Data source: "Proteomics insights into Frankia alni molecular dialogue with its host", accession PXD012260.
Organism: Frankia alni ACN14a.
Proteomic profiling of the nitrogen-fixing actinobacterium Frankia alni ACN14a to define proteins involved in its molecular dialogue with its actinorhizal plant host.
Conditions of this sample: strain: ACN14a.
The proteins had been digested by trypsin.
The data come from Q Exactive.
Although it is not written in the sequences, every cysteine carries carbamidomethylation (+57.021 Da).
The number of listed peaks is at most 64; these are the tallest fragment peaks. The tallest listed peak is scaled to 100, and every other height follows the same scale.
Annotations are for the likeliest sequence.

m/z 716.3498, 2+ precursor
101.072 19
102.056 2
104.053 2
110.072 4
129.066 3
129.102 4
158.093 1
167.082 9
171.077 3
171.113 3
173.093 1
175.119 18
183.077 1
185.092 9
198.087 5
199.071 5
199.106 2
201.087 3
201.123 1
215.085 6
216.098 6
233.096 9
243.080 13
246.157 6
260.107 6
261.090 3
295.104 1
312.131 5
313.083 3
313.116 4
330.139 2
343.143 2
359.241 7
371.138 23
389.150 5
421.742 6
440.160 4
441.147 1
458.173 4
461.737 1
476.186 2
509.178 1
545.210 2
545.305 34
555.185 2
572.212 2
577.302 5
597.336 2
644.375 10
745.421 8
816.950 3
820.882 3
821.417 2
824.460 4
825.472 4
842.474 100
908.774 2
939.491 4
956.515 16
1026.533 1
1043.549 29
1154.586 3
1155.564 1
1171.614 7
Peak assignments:
842.474 → y8
545.305 → y5
1043.549 → y10
371.138 → b3-H2O
101.072 → imm. Q
175.119 → y1
956.515 → y9
243.080 → b2-H2O
644.375 → y6
233.096 → a2
745.421 → y7
1171.614 → y11
359.241 → y3
216.098 → internal QS
260.107 → internal MQ
246.157 → y2
421.742 → y8^2
198.087 → internal QS-H2O
577.302 → y11-H2O^2
312.131 → internal QSN-H2O
389.150 → b3
824.460 → y8-H2O
458.173 → b4-H2O
939.491 → y9-NH3
171.113 → internal PT-CO
261.090 → b2
1154.586 → y11-NH3
330.139 → internal QSN
104.053 → imm. M
572.212 → b5-H2O
102.056 → a1
476.186 → b4
199.106 → internal PT
201.123 → internal TV
158.093 → y1-NH3
First choice: EMQSNPTVGEIAR
Certainty: 0.99
PTMs: none
Error: +1.9 ppm
Intensity explained: 81%
Order taken from the database: E1-M2, G9-E10